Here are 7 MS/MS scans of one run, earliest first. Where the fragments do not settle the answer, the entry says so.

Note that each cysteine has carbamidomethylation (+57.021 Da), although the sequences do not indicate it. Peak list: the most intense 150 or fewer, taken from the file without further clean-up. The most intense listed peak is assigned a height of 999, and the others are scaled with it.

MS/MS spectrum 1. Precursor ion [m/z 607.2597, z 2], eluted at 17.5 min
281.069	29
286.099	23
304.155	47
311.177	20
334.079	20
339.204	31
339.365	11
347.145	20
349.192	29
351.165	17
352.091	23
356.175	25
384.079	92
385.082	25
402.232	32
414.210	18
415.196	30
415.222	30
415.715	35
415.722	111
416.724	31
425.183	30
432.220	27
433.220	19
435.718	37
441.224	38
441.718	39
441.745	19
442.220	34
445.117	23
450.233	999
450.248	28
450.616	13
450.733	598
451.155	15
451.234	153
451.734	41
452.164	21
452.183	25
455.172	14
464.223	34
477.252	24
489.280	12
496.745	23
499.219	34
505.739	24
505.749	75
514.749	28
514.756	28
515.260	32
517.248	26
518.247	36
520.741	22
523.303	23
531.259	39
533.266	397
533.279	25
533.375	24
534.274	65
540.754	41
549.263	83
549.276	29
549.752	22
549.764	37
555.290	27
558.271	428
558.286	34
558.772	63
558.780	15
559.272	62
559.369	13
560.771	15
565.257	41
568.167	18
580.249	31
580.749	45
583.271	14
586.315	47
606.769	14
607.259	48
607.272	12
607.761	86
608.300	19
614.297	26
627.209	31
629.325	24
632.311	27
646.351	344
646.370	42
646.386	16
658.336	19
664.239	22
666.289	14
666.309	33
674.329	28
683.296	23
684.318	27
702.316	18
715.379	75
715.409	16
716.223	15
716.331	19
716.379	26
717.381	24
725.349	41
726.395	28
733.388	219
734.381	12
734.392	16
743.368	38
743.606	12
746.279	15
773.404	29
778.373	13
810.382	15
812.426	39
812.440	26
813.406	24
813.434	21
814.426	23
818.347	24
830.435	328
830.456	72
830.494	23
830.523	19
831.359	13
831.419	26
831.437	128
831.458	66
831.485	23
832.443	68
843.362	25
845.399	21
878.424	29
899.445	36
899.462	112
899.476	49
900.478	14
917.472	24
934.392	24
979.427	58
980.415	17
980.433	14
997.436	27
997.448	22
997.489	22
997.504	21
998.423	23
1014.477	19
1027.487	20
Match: SES[Phospho]PSLTQER
How sure: 99%
Alternatives: nothing close
Matched intensity: 59%
Ion assignments: 432.220 -> y3, 533.266 -> y4, 646.351 -> y5, 733.388 -> y6, 830.435 -> y7, 415.722 -> y7 2+, 997.436 -> y8, 499.219 -> y8 2+, 384.079 -> b3, 568.167 -> b5, 414.210 -> y3-H2O, 415.196 -> y3-NH3, 515.260 -> y4-H2O, 629.325 -> y5-NH3, 715.379 -> y6-H2O, 812.426 -> y7-H2O, 813.406 -> y7-NH3, 899.462 -> y8-H3PO4, 979.427 -> y8-H2O, 980.415 -> y8-NH3, 450.233 -> y8-H3PO4 2+, 514.756 -> y9-H3PO4 2+, 286.099 -> b3-H3PO4, 583.271 -> b6-H3PO4, 684.318 -> b7-H3PO4, 558.271 -> parent-H3PO4 2+, 607.259 -> parent 2+, 334.079 -> int. S[Phospho]PS-H2O, 352.091 -> int. S[Phospho]PS, 385.082 -> b3 13C, 450.733 -> y8-H3PO4 2+ 13C, 451.234 -> y8-H3PO4 2+ 13C2, 451.734 -> y8-H3PO4 2+ 13C3, 558.772 -> parent-H3PO4 2+ 13C, 559.272 -> parent-H3PO4 2+ 13C2, 734.392 -> y6 13C, 813.434 -> y7-H2O 13C, 980.433 -> y8-H2O 13C

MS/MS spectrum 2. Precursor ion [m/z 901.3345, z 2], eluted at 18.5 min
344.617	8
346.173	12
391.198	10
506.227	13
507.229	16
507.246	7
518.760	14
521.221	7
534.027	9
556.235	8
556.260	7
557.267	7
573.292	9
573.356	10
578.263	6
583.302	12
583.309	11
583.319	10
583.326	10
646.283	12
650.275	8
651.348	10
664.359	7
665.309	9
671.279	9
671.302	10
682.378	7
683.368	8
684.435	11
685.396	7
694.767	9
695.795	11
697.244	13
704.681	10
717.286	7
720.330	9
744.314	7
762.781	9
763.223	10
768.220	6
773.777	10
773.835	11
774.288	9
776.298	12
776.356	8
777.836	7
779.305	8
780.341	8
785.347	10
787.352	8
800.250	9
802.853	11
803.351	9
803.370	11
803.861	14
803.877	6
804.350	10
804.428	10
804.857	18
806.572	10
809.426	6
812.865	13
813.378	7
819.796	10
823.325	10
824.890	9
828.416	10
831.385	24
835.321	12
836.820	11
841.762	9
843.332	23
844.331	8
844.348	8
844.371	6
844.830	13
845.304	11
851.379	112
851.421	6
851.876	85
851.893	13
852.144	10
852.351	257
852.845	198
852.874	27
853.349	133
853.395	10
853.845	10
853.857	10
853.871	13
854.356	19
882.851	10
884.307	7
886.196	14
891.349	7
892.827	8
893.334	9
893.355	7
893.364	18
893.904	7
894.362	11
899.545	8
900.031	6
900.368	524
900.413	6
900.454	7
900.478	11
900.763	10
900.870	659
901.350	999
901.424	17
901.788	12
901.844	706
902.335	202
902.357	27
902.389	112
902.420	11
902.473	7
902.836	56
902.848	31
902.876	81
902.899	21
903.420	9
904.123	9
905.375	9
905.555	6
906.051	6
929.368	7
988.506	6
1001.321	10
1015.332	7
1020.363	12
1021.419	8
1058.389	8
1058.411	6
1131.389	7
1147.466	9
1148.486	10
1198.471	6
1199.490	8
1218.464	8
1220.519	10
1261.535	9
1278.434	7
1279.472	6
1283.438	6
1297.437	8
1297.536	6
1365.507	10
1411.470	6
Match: YNLDAS[Phospho]EEEDS[Phospho]NKK
How sure: 99%
Alternatives: nothing close
Matched intensity: 14%
Ion assignments: 556.260 -> y4, 671.279 -> y5, 929.368 -> y7, 1058.389 -> y8, 1411.470 -> y11, 762.781 -> y12 2+, 819.796 -> y13 2+, 391.198 -> b3, 506.227 -> b4, 1131.389 -> b9, 573.292 -> y5-H3PO4, 831.385 -> y7-H3PO4, 1198.471 -> y10-H3PO4, 1278.434 -> y10-H2O, 697.244 -> y11-H2O 2+, 646.283 -> b6-H3PO4, 779.305 -> b13-H3PO4 2+, 852.351 -> parent-H3PO4 2+, 892.827 -> parent-NH3 2+, 852.845 -> parent-H3PO4 2+ 13C, 853.349 -> parent-H3PO4 2+ 13C2, 853.845 -> parent-H3PO4 2+ 13C3, 853.857 -> parent-H3PO4 2+ 13C3, 893.334 -> parent-NH3 2+ 13C

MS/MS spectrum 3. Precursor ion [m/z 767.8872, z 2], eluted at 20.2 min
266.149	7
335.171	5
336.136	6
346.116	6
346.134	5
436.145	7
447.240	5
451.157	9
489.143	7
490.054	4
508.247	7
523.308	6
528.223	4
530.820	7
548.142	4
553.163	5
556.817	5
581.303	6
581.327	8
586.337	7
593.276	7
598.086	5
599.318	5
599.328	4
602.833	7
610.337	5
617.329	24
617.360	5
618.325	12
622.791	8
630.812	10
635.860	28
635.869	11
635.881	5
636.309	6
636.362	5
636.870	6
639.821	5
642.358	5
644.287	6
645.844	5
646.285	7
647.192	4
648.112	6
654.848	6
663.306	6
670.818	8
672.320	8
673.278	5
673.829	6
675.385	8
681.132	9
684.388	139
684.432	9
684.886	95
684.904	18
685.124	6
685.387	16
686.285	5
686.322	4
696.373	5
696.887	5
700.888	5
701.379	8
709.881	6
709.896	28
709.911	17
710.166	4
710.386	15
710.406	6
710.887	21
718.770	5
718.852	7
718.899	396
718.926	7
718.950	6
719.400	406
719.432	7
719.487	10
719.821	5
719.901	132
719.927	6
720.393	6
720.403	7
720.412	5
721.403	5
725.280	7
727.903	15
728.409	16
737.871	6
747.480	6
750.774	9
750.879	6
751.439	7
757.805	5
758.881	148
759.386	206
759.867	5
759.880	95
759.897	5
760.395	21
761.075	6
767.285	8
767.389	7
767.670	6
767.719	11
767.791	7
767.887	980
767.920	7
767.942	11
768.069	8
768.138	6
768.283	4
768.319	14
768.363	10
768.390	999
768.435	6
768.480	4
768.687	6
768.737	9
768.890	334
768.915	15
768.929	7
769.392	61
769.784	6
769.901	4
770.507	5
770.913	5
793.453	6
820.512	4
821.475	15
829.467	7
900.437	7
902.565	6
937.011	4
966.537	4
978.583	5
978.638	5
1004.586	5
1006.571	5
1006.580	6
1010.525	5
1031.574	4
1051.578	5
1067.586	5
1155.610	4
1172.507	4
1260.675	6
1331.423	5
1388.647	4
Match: S[Phospho]PVSTRPLPSASQK
How sure: 99%
Alternatives: nothing close
Matched intensity: 53%
Ion assignments: 617.329 -> y6, 586.337 -> y11 2+, 635.860 -> y12 2+, 684.388 -> y13 2+, 451.157 -> b4, 508.247 -> b9 2+, 630.812 -> b12 2+, 1388.647 -> b13, 599.318 -> y6-H2O, 966.537 -> y9-NH3, 1067.586 -> y10-NH3, 675.385 -> y13-H2O 2+, 266.149 -> b3-H3PO4, 346.116 -> b3-H2O, 610.337 -> b6-H3PO4, 900.437 -> b8-H2O, 645.844 -> b13-H3PO4 2+, 686.322 -> b13-NH3 2+, 336.136 -> a3, 718.899 -> parent-H3PO4 2+, 758.881 -> parent-H2O 2+, 759.386 -> parent-NH3 2+, 767.887 -> parent 2+, 684.886 -> y13 2+ 13C, 685.387 -> y13 2+ 13C2, 719.400 -> parent-H3PO4 2+ 13C, 759.880 -> parent-NH3 2+ 13C

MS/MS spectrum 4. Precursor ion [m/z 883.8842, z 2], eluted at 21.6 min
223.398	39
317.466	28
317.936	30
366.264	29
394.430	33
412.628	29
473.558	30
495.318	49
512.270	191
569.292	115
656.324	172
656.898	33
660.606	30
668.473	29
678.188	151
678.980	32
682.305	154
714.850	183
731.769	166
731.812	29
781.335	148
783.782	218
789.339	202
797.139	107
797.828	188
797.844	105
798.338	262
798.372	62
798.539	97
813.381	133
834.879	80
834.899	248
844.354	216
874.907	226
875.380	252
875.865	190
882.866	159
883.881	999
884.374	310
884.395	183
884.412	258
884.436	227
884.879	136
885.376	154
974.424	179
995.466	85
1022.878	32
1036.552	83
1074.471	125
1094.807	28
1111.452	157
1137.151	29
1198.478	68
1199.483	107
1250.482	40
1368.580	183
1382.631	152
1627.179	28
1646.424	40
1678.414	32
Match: ATPELGSSENSASS[Phospho]PPR
How sure: 60%
Alternatives: ATPELGSSENSAS[Phospho]SPPR, 15%; ATPELGSSENS[Phospho]ASSPPR, 5%
Ion assignments for the first candidate: 781.335 -> y7, 1111.452 -> y10, 1198.478 -> y11, 1368.580 -> y13, 797.844 -> y15 2+, 512.270 -> b5, 569.292 -> b6, 656.324 -> b7, 789.339 -> y15-NH3 2+, 834.899 -> parent-H3PO4 2+, 875.380 -> parent-NH3 2+, 883.881 -> parent 2+

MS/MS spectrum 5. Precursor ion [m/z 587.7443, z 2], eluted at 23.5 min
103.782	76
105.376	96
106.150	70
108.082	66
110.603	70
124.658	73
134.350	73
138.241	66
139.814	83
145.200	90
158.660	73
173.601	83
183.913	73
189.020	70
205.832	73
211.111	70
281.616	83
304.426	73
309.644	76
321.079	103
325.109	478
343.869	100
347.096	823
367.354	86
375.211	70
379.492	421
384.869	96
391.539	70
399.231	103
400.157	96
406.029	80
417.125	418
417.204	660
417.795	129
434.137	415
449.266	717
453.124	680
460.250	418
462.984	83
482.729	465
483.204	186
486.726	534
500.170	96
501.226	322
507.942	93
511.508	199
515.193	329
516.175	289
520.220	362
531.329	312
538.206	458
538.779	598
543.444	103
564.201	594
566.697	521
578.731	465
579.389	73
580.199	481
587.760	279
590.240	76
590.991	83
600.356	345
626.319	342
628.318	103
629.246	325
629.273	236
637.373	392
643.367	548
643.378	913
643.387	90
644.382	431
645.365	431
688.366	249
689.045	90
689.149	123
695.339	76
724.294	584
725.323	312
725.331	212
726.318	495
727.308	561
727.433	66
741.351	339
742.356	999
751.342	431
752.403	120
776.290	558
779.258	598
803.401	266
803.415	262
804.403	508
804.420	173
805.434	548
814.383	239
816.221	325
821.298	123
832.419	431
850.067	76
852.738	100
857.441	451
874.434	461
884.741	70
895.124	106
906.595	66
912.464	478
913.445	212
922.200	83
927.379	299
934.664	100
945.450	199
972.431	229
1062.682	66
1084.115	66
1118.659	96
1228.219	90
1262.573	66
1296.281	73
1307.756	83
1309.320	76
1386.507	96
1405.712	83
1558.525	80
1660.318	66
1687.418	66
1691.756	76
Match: SDACLLGSGS[Phospho]K
How sure: 75%
Alternatives: SDACLLGS[Phospho]GSK, 15%
Ion assignments for the first candidate: 515.193 -> y5, 741.351 -> y7, 972.431 -> y9, 434.137 -> b4, 417.204 -> y5-H3PO4, 643.378 -> y7-H3PO4, 803.401 -> y8-H3PO4, 874.434 -> y9-H3PO4, 578.731 -> parent-H2O 2+, 644.382 -> y7-H3PO4 13C

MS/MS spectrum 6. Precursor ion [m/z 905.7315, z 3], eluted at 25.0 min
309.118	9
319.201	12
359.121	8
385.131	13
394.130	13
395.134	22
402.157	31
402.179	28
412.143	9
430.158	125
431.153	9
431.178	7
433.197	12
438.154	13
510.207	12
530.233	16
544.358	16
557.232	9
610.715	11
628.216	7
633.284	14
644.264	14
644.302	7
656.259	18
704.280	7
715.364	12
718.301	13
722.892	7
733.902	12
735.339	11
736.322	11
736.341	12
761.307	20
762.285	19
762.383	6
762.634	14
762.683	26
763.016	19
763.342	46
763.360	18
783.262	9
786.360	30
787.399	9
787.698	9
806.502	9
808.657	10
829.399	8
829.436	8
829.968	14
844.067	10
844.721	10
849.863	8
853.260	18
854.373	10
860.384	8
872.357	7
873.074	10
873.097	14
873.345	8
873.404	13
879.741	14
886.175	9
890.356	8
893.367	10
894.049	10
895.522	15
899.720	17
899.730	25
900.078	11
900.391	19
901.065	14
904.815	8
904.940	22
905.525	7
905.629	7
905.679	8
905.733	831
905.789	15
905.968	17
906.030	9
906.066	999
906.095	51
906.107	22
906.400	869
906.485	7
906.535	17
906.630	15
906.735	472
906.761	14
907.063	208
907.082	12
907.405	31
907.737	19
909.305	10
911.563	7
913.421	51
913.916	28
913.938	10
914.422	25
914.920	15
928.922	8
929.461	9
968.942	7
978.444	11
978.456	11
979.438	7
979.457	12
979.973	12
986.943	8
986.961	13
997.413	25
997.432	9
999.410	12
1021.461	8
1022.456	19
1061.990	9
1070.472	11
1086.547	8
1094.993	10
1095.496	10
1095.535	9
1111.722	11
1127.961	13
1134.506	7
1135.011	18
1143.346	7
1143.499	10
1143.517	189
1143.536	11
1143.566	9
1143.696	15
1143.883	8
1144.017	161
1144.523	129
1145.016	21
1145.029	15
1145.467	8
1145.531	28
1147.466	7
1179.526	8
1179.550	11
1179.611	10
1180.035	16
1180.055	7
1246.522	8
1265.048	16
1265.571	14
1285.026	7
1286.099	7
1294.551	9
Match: GEGDAPFSEPGTTSTQRPSS[Phospho]PETATK
How sure: 80%
Alternatives: GEGDAPFSEPGTTSTQRPSSPET[Phospho]ATK, 5%; GEGDAPFSEPGTTSTQRPS[Phospho]SPETATK, 5%
Ion assignments for the first candidate: 319.201 -> y3, 997.432 -> y9, 735.339 -> y13 2+, 913.421 -> y17 2+, 1021.461 -> y19 2+, 1094.993 -> y20 2+, 1143.517 -> y21 2+, 1265.048 -> y24 2+, 359.121 -> b4, 430.158 -> b5, 761.307 -> b8, 890.356 -> b9, 1145.467 -> b12, 1246.522 -> b13, 1285.026 -> b25 2+, 715.364 -> y7-H3PO4, 787.399 -> y15-H3PO4 2+, 968.942 -> y18-H2O 2+, 1134.506 -> y21-H2O 2+, 1135.011 -> y21-NH3 2+, 412.143 -> b5-H2O, 656.259 -> b7-H2O, 872.357 -> b9-H2O, 873.074 -> parent-H3PO4 3+, 899.730 -> parent-H2O 3+, 905.733 -> parent 3+, 873.404 -> parent-H3PO4 3+ 13C, 913.916 -> y17 2+ 13C, 914.422 -> y17 2+ 13C2, 914.920 -> y17 2+ 13C3, 1095.496 -> y20 2+ 13C

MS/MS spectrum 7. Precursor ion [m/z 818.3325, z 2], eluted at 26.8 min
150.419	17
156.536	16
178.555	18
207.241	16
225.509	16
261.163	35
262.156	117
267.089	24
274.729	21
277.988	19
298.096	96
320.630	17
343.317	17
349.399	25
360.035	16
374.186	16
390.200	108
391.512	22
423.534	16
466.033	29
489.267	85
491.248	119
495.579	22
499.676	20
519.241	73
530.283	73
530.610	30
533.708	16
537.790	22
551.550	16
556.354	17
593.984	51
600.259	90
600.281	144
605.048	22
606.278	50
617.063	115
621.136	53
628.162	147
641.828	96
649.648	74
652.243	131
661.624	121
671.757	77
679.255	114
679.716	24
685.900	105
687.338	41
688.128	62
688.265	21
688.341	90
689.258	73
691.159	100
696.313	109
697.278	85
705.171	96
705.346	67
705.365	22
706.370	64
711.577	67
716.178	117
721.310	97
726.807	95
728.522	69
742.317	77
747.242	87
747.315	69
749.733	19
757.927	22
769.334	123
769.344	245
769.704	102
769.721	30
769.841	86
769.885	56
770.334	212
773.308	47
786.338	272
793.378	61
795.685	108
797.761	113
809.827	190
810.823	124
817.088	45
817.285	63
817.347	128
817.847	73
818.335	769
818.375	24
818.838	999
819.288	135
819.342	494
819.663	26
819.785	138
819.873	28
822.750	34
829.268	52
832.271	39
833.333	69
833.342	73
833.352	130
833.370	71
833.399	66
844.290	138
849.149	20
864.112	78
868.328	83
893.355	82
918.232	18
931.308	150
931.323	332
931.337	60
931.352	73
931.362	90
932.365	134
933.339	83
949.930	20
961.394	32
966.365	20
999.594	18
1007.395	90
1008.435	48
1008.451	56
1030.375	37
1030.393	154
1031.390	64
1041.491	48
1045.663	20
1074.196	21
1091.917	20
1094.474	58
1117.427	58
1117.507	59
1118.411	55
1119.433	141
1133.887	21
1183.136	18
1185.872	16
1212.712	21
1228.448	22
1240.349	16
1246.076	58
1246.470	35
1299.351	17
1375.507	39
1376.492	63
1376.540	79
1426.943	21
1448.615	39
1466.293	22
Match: FLEESVSM[Oxidation]S[Phospho]PEER
How sure: 98%
Alternatives: nothing close
Matched intensity: 38%
Ion assignments: 844.290 -> y6, 931.323 -> y7, 1030.393 -> y8, 1117.427 -> y9, 1246.470 -> y10, 1375.507 -> y11, 688.265 -> y11 2+, 261.163 -> b2, 390.200 -> b3, 519.241 -> b4, 606.278 -> b5, 705.346 -> b6, 679.255 -> y5-H2O, 833.342 -> y7-H3PO4, 1228.448 -> y10-H2O, 687.338 -> b6-H2O, 1008.435 -> b9-H3PO4, 491.248 -> a4, 769.344 -> parent-H3PO4 2+, 786.338 -> parent-CH4SO 2+, 809.827 -> parent-NH3 2+, 818.335 -> parent 2+, 769.841 -> parent-H3PO4 2+ 13C, 818.838 -> parent 2+ 13C, 819.342 -> parent 2+ 13C2, 1031.390 -> y8 13C

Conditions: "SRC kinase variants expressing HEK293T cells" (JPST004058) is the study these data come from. The material is from Homo sapiens. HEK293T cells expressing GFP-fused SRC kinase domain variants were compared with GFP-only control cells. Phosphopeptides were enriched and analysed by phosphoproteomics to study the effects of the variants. Experimental condition: strain: HEK293T; material: cell lysate; extract: TiO2 phosphopeptide enrichment; genotype: GFP only (control). Protease for the digest: trypsin.